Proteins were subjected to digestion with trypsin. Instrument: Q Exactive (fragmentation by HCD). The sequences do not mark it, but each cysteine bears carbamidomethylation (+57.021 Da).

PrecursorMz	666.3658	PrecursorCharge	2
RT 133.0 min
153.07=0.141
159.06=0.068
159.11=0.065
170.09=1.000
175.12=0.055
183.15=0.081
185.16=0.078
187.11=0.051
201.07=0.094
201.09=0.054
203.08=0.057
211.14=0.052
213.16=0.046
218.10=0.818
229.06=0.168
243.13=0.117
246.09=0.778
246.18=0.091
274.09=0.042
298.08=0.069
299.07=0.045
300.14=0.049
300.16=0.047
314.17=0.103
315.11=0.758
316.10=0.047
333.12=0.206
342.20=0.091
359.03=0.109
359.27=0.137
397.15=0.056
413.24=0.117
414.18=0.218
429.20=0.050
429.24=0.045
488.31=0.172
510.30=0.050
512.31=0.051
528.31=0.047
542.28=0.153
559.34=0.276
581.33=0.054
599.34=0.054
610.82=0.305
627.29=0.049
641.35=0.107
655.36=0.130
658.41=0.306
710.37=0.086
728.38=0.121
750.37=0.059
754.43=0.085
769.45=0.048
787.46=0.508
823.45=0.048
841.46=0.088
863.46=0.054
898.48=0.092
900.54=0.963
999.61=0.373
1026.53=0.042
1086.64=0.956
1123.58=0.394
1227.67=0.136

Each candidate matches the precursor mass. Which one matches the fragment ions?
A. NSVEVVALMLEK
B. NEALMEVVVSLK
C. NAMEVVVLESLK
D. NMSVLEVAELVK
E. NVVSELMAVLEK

Answer: D
Ion matches (b and y): 0 for A, 0 for B, 0 for C, 11 for D and 2 for E.

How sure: 99%
Peak assignments: 159.11: int. SV-CO, 185.16: int. VL-CO, 187.11: int. SV, 201.09: int. AE, 213.16: int. VL, 218.10: a(2), 229.06: b(2)-NH3, 243.13: int. LE, 246.09: b(2), 246.18: y(2), 300.16: int. EVA, 314.17: int. AEL, 315.11: b(3)-H2O, 316.10: b(3)-NH3, 333.12: b(3), 342.20: int. VLE, 359.27: y(3), 413.24: int. LEVA, 414.18: b(4)-H2O, 429.20: int. EVAE, 488.31: y(4), 559.34: y(5), 658.41: y(6), 769.45: y(7)-H2O, 787.46: y(7), 900.54: y(8), 999.61: y(9), 1086.64: y(10)